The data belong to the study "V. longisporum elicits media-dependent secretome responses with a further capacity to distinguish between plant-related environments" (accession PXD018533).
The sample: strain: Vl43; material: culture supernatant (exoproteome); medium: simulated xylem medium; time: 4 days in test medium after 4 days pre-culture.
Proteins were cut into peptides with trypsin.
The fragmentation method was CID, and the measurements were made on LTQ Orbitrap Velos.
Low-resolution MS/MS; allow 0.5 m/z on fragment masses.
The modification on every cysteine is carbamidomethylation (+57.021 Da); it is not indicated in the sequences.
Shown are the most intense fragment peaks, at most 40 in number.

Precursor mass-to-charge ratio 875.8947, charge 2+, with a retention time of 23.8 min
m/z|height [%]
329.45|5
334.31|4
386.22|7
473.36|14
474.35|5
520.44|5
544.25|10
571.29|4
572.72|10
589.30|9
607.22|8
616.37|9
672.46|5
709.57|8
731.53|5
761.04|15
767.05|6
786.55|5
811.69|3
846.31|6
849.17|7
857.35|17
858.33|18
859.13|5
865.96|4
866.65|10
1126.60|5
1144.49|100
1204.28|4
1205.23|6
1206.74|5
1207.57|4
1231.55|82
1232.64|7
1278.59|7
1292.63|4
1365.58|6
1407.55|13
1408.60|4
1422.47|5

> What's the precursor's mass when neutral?
1749.775 Da, obtained as 2 × (m/z − 1.00728).

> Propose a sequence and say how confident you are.
FADSVSPCTNQASGPGR - secure

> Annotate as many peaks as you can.
b3 at 334.31, y4 at 386.22, y5 at 473.36, y5 13C at 474.35, b5 at 520.44, y6 at 544.25, y11++ at 572.72, b6-H2O at 589.30, b6 at 607.22, y12++ at 616.37, y7 at 672.46, y14++ at 709.57, y15++ at 767.05, b8-H2O at 846.31, precursor-H2O++ at 866.65, y11-H2O at 1126.60, y11 at 1144.49, y12 at 1231.55, y12 13C at 1232.64, b12 at 1278.59, b13 at 1365.58, b14 at 1422.47